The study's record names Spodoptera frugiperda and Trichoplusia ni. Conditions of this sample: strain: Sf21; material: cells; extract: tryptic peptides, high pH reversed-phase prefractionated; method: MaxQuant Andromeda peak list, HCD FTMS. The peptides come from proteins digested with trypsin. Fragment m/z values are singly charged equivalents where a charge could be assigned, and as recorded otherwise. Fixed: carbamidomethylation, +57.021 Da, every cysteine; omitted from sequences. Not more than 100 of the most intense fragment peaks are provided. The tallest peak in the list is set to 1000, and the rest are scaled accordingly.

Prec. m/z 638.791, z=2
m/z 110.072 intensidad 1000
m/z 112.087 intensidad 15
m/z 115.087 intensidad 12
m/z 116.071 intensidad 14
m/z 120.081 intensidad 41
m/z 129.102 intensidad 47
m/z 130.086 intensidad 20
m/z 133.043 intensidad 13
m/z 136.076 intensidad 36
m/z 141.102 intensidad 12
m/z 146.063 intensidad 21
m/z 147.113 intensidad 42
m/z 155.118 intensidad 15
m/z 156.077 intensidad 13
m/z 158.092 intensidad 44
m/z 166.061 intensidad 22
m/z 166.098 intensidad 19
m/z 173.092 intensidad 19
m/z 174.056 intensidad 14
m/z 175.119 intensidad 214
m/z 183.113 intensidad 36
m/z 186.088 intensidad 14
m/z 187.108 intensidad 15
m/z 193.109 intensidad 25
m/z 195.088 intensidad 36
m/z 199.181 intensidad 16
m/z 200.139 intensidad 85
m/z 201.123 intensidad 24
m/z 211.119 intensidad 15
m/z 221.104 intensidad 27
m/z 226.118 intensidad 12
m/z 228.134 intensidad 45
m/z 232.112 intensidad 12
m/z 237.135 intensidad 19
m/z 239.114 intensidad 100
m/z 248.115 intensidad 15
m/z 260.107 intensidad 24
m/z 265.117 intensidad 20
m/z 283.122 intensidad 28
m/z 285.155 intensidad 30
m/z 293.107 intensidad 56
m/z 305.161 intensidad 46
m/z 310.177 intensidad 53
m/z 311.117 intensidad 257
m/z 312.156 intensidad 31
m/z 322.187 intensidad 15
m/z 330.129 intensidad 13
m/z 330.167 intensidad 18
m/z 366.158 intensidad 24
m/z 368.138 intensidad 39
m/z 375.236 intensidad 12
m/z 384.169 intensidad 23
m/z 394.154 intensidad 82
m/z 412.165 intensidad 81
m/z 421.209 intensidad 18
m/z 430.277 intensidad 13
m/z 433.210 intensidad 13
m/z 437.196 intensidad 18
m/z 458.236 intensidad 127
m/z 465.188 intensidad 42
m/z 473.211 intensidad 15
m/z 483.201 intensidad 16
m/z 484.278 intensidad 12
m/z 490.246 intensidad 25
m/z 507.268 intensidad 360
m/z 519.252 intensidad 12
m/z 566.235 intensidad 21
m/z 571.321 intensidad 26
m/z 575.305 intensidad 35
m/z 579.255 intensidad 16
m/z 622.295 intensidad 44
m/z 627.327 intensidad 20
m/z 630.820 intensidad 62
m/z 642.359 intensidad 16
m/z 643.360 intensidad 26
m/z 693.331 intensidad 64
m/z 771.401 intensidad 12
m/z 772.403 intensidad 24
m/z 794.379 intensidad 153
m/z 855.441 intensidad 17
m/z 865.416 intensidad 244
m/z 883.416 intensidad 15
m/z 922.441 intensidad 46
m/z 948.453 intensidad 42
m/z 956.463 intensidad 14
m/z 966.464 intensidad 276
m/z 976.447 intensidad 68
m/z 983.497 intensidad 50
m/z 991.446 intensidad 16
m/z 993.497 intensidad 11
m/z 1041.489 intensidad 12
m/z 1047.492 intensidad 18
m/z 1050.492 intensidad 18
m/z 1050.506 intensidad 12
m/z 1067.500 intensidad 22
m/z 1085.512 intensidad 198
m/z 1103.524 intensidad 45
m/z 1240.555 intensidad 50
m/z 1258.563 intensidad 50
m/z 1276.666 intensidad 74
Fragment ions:
175.12 → y1+ +R
322.19 → y2+ +F
507.27 → y4+ +GQ
622.30 → y5+ +D
693.33 → y6+ +A
794.38 → y7+ +T
865.42 → y8+ +A
433.21 → y8++
966.46 → y9+ +T
1103.52 → y10+ +H
174.06 → b1+ +[+42.0106]-M
311.12 → b2+ +H
412.17 → b3+ +T
483.20 → b4+ +A
158.09 → y1-NH3+
305.16 → y2-NH3+
948.45 → y9-H2O+
1085.51 → y10-H2O+
293.11 → b2-H2O+
394.15 → b3-H2O+
465.19 → b4-H2O+
566.24 → b5-H2O+
146.06 → a1+
283.12 → a2+
384.17 → a3+
173.09 → int. TA
186.09 → int. GQ
211.12 → int. HT-CO
221.10 → int. HT-H2O
239.11 → int. HT
110.07 → imm(H)
112.09 → imm(R-NH3)
120.08 → imm(F)
Peptide: [+42.0106]-MHTATADGQFR (near certain)
PTMs: acetylation on the N-terminus; Intensity explained: 66%; Bond coverage: 9 of 10; Order not shown by the fragments: G8-Q9